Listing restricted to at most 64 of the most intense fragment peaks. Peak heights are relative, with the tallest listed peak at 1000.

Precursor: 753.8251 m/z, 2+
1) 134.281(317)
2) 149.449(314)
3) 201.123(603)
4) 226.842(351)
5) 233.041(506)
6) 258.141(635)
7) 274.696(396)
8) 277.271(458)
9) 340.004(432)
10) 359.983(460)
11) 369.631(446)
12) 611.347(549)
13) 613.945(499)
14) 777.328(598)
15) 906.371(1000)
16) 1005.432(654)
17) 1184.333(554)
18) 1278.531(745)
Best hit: EVGSEVEGEEGEEK
Match probability: 0.90
Elemental formula: C60H95N15O30 | Mass error: -0.8 ppm | Cleavages seen: 4 of 13 | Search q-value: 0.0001 | Observed mass: 1505.636 Da | Order not shown by the fragments: E1-V2, G3-E5, G8-K14
Annotation: 201.12 (a(2)), 258.14 (a(3)), 777.33 (y(7)), 906.37 (y(8)), 1005.43 (y(9)), 1278.53 (y(12))

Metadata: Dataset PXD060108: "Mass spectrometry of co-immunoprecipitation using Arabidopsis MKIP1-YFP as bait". The sample material stems from Arabidopsis thaliana. Recorded for this sample: strain: Col-0; extract: anti-YFP co-immunoprecipitate. Protein digestion was performed with trypsin. Instrument | Q Exactive. Processing: isotope clusters collapsed and converted to charge 1; other peaks left as measured.